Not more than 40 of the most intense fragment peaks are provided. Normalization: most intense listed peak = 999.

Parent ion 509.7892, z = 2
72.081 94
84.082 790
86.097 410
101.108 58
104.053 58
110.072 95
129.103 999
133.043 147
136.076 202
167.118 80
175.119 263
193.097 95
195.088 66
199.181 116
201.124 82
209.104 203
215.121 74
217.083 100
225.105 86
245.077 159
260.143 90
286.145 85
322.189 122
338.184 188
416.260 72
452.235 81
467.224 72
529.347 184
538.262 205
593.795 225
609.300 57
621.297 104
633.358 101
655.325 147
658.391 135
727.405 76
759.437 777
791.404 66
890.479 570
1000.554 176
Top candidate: KMTEIIQR
Probability correct: 0.99
PTMs: none; Formula: C43H79N13O13S; Precursor mass error: -0.2 ppm; Protein match: Small ribosomal subunit protein eS1 (RPS1, A0A8S8ZXF1); Position in protein: 167-174; Protein's organism: Sordaria macrospora; Stretches of unproven order: I6-Q7
Interpreted peaks:
ion	m/z
Imm-K-NH3	84.082
Imm-L/I	86.097
a(1)	101.108
Imm-M	104.053
y(1)	175.119
b(2)	260.143
y(3)	416.260
y(4)	529.347
y(5)	658.391
y(6)	759.437
y(7)	890.479

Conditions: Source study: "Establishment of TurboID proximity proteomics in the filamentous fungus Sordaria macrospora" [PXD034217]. Species of origin: Sordaria macrospora. Sample conditions: material: mycelium; medium: Sordaria Westergaard's medium with 50 nM biotin and 40 mg/L arginine; time: 4 days growth; treatment: biotin boost 10 µM, 30 min; extract: biotin affinity purification (Strep-Tactin). Proteins were subjected to digestion with trypsin. Spectra from Q Exactive HF. Peaks come from MaxQuant's processed lists, in which most multiply charged fragments are given as 1+.